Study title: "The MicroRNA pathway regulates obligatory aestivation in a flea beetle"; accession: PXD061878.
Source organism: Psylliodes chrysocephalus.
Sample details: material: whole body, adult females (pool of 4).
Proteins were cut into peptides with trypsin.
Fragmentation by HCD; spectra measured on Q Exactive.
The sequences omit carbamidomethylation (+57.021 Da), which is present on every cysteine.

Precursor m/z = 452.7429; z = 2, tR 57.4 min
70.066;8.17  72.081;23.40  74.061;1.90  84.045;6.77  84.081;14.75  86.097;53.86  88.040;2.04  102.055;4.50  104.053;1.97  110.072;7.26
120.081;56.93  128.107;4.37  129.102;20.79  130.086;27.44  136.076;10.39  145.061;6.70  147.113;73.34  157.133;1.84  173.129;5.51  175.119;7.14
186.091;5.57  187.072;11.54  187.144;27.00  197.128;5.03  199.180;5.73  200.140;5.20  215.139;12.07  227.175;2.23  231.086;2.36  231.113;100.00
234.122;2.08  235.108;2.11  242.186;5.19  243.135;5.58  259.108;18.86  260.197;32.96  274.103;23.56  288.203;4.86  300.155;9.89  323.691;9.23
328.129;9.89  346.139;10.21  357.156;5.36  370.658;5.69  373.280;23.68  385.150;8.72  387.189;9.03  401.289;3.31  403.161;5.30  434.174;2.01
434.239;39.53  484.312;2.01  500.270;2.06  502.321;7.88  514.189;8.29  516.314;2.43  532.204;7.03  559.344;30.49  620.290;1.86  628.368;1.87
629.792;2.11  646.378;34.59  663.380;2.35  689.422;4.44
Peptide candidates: {"[-17.0265]-QFSGELLK": "99%"}
Monoisotopic mass: 903.4702 Da | Species: Psylliodes chrysocephalus | Measured neutral mass: 903.471 Da | Residues the ladder does not order: Q1-F2
Annotation:
84.05  a1
84.08  immonium K-NH3
86.10  immonium L/I
102.06  immonium E
120.08  immonium F
129.10  y1-H2O
130.09  y1-NH3
145.06  internal-SG
147.11  y1
187.07  internal-GE
199.18  internal-LL-CO
215.14  internal-EL-CO
227.18  internal-LL
231.11  a2
235.11  internal-FS
242.19  y2-H2O
243.14  internal-EL
259.11  b2
260.20  y2
274.10  internal-SGE
300.16  internal-GEL
323.69  y6(2+)
328.13  b3-H2O
346.14  b3
373.28  y3
385.15  b4-H2O
387.19  internal-SGEL
403.16  b4
484.31  y4-H2O
502.32  y4
514.19  b5-H2O
532.20  b5
559.34  y5
628.37  y6-H2O
646.38  y6